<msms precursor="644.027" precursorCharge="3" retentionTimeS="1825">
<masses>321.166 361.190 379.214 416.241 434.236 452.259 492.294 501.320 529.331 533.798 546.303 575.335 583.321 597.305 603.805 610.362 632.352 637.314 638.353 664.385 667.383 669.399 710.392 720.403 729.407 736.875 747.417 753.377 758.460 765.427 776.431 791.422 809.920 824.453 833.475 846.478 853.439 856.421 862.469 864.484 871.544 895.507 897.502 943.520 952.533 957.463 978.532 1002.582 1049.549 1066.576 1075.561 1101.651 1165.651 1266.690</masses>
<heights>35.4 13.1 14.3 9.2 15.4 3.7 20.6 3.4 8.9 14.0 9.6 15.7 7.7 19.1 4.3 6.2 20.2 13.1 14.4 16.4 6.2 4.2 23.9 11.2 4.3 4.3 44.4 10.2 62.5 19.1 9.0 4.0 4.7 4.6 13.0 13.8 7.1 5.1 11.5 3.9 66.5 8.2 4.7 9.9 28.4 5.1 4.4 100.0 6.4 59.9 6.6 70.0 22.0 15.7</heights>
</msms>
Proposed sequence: HQLITATVNGGKLYIC[Propionamide]K
Probability: 0.75
Peak annotations: 379.214 is b3, 434.236 is y3, 492.294 is b4, 533.798 is y9²⁺, 575.335 is b5-H2O, 583.321 is y10²⁺, 597.305 is y4, 638.353 is p-NH3³⁺, 664.385 is b6, 667.383 is b13²⁺, 710.392 is y5, 747.417 is b7-H2O, 765.427 is b7, 776.431 is y14²⁺, 824.453 is y15-NH3²⁺, 846.478 is b8-H2O, 864.484 is b8, 895.507 is y7, 952.533 is y8, 978.532 is b9, 1049.549 is y9-NH3, 1066.576 is y9, 1075.561 is b11-NH3, 1165.651 is y10, 1266.690 is y11

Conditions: The sample was obtained from Arabidopsis thaliana. Experimental condition: strain: Col-0; time: 2.5 weeks growth; medium: soil, 16 hour photoperiod. Digestion was done with trypsin. Instrument: Q Exactive.